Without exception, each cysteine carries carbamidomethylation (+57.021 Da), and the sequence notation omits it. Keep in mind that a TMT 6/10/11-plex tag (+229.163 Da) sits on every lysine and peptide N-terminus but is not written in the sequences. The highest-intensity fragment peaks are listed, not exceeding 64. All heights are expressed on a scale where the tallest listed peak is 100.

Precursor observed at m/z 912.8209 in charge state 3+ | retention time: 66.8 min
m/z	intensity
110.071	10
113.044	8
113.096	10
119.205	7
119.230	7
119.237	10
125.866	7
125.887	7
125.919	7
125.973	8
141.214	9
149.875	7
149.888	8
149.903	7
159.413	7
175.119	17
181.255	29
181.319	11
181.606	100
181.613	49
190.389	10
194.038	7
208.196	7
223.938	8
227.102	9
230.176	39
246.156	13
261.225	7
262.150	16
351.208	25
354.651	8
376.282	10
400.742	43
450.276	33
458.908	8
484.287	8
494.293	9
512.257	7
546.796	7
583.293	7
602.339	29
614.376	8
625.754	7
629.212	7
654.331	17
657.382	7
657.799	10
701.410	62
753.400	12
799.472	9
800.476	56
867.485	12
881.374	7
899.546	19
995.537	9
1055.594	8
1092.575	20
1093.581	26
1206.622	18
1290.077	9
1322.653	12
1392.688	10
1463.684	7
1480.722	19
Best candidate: DASVVVVSSAISADNPEIVAAHEAR
Est. probability: 99%
Other possibilities: none
Modifications: only the fixed ones
Formula: C114[13C]4H195N32[15N]O41
Error: +4.2 ppm
Share of listed intensity explained: 34%
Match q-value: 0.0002
Fragment matches: immonium H (110.07), y_1 (175.12), y_2 (246.16), y_4 (512.26), y_10²⁺ (546.80), y_5 (583.29), b_4 (602.34), y_6 (654.33), b_5 (701.41), y_7 (753.40), b_6 (800.48), b_7 (899.55), y_9 (995.54), b_9-H2O (1055.59), y_10 (1092.58), y_10 13C (1093.58), y_11 (1206.62), y_13 (1392.69)

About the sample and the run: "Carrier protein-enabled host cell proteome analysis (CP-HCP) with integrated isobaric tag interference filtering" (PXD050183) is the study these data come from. Origin (species): Escherichia coli. Sample details: strain: DH5-alpha; material: cell lysate digest; medium: LB broth. Protease for the digest: trypsin. MS instrument: Orbitrap Fusion | fragmentation: HCD.